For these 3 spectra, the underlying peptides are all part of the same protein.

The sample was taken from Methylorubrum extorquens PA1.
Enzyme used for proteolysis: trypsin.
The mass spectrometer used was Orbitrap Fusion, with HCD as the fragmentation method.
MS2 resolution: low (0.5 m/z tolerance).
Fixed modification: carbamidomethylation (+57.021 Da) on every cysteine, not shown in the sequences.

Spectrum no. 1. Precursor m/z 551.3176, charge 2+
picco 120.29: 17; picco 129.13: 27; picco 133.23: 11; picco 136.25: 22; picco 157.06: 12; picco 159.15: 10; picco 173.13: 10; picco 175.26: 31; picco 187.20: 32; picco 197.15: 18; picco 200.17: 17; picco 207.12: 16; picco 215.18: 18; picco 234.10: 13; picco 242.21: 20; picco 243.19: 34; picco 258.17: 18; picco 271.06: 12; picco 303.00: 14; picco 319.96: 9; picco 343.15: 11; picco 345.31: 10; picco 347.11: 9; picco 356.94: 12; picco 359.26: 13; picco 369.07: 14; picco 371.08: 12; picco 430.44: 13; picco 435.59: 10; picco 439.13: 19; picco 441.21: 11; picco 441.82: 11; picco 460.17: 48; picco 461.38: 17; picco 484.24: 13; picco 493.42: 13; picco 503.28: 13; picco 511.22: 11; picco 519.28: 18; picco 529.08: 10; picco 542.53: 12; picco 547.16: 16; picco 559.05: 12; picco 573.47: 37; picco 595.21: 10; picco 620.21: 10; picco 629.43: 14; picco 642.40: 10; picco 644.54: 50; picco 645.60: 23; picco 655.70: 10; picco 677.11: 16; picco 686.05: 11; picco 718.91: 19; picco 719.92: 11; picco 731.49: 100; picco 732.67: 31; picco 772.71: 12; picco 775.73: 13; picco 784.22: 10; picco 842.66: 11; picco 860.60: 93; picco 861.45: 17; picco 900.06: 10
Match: GAIESAITALR
How sure: very strong
Fragment ions: {"b2": 129.13, "y1": 175.26, "b3": 242.21, "y3": 359.26, "y4": 460.17, "b6-H2O": 511.22, "precursor-H2O++": 542.53, "y5": 573.47, "b7": 642.40, "y6": 644.54, "y6 isotope": 645.60, "y7": 731.49, "y7 isotope": 732.67, "y8": 860.60, "y8 isotope": 861.45}

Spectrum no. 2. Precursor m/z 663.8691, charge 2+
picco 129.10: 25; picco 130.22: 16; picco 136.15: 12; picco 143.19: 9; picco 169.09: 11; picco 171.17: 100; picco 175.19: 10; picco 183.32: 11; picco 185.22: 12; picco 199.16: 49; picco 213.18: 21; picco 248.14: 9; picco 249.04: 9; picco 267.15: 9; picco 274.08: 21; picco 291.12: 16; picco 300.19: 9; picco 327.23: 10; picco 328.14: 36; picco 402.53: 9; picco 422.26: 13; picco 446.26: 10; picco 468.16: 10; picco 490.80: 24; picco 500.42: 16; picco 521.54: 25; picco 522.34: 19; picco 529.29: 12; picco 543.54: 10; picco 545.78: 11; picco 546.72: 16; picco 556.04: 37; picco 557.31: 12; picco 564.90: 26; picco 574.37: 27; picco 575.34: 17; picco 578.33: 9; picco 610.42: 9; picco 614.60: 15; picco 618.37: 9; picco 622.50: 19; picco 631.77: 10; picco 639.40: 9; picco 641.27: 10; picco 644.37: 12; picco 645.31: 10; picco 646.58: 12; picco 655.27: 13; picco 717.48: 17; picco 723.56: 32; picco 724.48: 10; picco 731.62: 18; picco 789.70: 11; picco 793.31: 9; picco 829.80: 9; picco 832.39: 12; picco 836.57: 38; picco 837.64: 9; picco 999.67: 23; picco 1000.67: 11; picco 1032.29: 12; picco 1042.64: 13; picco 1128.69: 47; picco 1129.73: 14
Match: VVEYLTAEFKK
How sure: very strong
Fragment ions: {"y1-H2O": 129.10, "immonium Y": 136.15, "a2": 171.17, "b2": 199.16, "a3": 300.19, "b3": 328.14, "y3": 422.26, "y8++": 500.42, "y9-H2O++": 556.04, "y9++": 564.90, "y10++": 614.60, "y5": 622.50, "precursor-H2O++": 655.27, "y6": 723.56, "y6 isotope": 724.48, "y7": 836.57, "y7 isotope": 837.64, "y8": 999.67, "y8 isotope": 1000.67, "y9": 1128.69, "y9 isotope": 1129.73}

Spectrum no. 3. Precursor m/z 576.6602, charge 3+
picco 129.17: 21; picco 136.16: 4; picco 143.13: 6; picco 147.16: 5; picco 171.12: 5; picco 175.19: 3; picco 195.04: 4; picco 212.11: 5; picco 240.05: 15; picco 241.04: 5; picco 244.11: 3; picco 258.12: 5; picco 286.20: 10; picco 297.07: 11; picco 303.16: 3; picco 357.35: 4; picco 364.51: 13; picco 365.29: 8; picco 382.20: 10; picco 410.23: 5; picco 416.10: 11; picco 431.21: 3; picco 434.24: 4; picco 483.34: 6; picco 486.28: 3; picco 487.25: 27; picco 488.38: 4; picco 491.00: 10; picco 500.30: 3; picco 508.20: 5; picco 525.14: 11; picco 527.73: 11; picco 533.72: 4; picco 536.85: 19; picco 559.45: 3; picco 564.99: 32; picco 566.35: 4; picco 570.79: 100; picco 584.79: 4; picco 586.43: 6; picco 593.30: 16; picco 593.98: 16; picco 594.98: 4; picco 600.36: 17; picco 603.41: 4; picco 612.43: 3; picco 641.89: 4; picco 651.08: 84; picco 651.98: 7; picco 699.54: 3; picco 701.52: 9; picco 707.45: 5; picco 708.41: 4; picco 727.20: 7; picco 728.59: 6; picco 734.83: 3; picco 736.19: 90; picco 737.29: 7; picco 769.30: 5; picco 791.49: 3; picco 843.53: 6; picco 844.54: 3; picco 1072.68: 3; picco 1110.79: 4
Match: EQGIDLTKDKLALQR
How sure: very strong
Fragment ions: {"y1": 175.19, "b2-H2O": 240.05, "b2": 258.12, "y2-NH3": 286.20, "b3-H2O": 297.07, "y2": 303.16, "b4-H2O": 410.23, "y3": 416.10, "y8++": 486.28, "y4": 487.25, "y4 isotope": 488.38, "y13+++": 491.00, "b5-H2O": 525.14, "y9-H2O++ or y14-H2O+++": 527.73, "y9++": 536.85, "b10++": 564.99, "precursor-H2O+++": 570.79, "y10++": 593.30, "y5": 600.36, "y11++": 651.08, "y12++": 707.45, "y6": 728.59, "y13++": 736.19, "y7": 843.53, "y7 isotope": 844.54, "y9": 1072.68}

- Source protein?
  Chaperone protein DnaK (dnaK, A9W6R7).

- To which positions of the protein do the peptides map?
  VVEYLTAEFKK (231-241), EQGIDLTKDKLALQR (242-256), GAIESAITALR (558-568).

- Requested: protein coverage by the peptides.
  The peptides cover 37 of the 639 residues, i.e. 6%.